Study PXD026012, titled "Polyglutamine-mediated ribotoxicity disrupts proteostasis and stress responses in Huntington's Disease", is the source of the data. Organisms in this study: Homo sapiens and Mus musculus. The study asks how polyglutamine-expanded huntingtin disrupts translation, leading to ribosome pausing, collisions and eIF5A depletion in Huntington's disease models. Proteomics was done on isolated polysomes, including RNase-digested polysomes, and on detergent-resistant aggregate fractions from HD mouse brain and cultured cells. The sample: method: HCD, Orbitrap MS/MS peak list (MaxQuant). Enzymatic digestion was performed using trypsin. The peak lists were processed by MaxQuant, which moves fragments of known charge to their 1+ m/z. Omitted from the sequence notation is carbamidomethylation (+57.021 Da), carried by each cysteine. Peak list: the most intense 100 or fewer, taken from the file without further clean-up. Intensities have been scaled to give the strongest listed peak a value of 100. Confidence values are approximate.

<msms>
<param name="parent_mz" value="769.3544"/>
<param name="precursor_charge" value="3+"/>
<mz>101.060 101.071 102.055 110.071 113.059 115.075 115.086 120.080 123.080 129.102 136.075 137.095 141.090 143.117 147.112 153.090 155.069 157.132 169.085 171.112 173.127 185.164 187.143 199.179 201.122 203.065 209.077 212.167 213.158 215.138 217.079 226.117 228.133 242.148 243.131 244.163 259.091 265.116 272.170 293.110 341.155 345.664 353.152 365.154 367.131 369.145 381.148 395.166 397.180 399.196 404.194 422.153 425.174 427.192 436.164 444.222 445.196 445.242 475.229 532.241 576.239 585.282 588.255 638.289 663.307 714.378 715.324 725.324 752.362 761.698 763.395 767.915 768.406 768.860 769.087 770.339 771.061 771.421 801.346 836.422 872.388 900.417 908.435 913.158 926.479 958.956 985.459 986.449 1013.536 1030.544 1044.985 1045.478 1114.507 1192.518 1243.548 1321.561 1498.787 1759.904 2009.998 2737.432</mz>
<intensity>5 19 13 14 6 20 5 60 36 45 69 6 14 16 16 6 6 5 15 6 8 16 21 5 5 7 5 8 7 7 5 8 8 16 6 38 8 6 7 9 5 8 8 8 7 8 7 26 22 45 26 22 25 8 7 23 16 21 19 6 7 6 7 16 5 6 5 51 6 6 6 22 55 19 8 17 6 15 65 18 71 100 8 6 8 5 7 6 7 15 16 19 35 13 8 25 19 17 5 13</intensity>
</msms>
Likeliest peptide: M(+15.99)QKGDPQVYEELFSYACPK
Confidence in the match: 0.99
Theoretical neutral mass: 2305.0395 Da | Precursor error: +0.8 ppm | Matched intensity: 49% | Order taken from the database: M1-K3, G4-D5, P6-Q7, A16-C17
Ion assignments: 900.42 (b8), 872.39 (y7), 136.08 (Imm-Y), 801.35 (b7), 120.08 (Imm-F), 725.32 (y6), 129.10 (y1-H2O), 244.16 (y2), 1114.51 (y9), 404.19 (b3), 1321.56 (b11), 422.15 (int. YEE), 475.23 (y4), 101.07 (Imm-Q), 836.42 (b8-CH4SO), 638.29 (y5), 147.11 (y1), 102.06 (Imm-E), 1192.52 (b10), 293.11 (int. YE), 1243.55 (y10), 228.13 (int. QV), 259.09 (int. EE), 226.12 (int. PQ), 588.26 (b10-NH3^2), 576.24 (b5), 215.14 (int. EL-CO), 985.46 (y8), 265.12 (int. YE-CO), 532.24 (b9^2), 243.13 (int. EL)